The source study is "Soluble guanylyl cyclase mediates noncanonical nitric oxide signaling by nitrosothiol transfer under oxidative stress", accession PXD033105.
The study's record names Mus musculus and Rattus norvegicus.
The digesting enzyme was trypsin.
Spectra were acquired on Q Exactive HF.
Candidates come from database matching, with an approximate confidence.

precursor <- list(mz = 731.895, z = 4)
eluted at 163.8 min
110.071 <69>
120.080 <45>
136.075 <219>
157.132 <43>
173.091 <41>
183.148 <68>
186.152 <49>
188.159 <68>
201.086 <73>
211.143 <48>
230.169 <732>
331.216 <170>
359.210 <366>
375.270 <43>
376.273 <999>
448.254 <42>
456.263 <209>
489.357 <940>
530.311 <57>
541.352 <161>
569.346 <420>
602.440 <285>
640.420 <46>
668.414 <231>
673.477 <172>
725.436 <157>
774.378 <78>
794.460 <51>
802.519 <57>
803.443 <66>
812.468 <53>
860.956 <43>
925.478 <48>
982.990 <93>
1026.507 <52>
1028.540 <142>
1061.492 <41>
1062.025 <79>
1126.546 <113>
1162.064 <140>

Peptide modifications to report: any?
Yes. Mods: a TMT 6/10/11-plex tag on the N-terminus, a TMT 6/10/11-plex tag on K11 and a TMT 6/10/11-plex tag on K21.

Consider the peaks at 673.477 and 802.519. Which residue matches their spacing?
The spacing of 129.042 matches glutamate (E), whose residue mass is 129.043.

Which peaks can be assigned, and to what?
376.273 (y_1 +K(+229.16)), 489.357 (y_2 +L), 602.440 (y_3 +L), 673.477 (y_4 +A), 802.519 (y_5 +E), 359.210 (b_1 +(+229.16)-E), 456.263 (b_2 +P), 569.346 (b_3 +I), 668.414 (b_4 +V), 725.436 (b_5 +G), 812.468 (b_6 +S), 1028.540 (b_8 +TD), 803.443 (b_11++ +YGK(+229.16)), 860.956 (b_12++ +D), 925.478 (b_13++ +E), 982.990 (b_14++ +D), 1026.507 (b_15++ +S), 1062.025 (b_16++ +A), 1126.546 (b_17++ +E), 1162.064 (b_18++ +A), 794.460 (b_6-H2O), 331.216 (a_1), 541.352 (a_3), 640.420 (a_4), 173.091 (int. AE-CO), 183.148 (int. PI-CO), 201.086 (int. AE), 211.143 (int. PI), 530.311 (int. GK(+229.16)D), 136.075 (imm(Y)), 230.169 (cleaved tag)

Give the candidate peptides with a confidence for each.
{"(+229.16)-EPIVGSTDYGK(+229.16)DEDSAEALLK(+229.16)": "99%"}

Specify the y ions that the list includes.
y1, y2, y3, y4 and y5.